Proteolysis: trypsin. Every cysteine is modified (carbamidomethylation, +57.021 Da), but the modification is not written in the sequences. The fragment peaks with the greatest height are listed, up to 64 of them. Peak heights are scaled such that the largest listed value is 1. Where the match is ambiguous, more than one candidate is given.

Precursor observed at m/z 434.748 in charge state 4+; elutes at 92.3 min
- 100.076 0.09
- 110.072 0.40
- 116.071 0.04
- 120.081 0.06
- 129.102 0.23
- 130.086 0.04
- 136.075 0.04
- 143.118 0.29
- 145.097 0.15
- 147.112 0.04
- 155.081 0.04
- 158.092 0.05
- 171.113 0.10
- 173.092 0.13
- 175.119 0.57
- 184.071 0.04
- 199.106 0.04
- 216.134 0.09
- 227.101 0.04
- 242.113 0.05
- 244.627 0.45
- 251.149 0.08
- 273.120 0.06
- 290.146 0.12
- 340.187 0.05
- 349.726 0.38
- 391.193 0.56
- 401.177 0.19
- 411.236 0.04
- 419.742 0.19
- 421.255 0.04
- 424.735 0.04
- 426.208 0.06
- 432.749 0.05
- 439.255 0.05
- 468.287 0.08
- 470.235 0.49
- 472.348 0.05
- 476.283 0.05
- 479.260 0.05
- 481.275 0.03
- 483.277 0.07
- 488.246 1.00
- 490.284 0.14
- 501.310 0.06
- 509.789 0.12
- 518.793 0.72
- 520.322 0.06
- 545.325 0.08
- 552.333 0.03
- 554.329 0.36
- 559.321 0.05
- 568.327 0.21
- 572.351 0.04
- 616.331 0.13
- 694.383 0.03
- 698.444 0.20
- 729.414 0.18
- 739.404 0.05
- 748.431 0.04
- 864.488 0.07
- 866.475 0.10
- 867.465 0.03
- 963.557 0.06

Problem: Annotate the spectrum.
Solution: 110.07 immonium H; 143.12 internal-LG-CO; 145.10 a2+; 155.08 b2-H2O+; 158.09 y1-NH3+; 171.11 internal-LG; 173.09 b2+; 175.12 y1+; 199.11 internal-PT; 216.13 internal-SK; 242.11 b3-H2O+; 244.63 y4++; 251.15 internal-LH; 273.12 y2-NH3+; 290.15 y2+; 391.19 y3+; 421.26 internal-LHLG; 424.74 b8-H2O++; 470.24 y4-H2O+; 479.26 internal-LDLH; 481.28 b9-H2O++; 488.25 y4+; 490.28 b9++; 509.79 b10-H2O++; 518.79 b10++; 559.32 b11-H2O++; 568.33 b11++; 616.33 b6+; 729.41 b7+; 739.40 y7-H2O+; 866.48 b8+

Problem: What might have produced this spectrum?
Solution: ATSKLDLHLGVLPTDR (99%)

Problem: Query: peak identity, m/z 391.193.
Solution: Assignment for m/z 391.193: y3+, i.e. the last 3 residues (TDR), charge 1+.

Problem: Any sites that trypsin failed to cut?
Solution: 1 in total, after K4.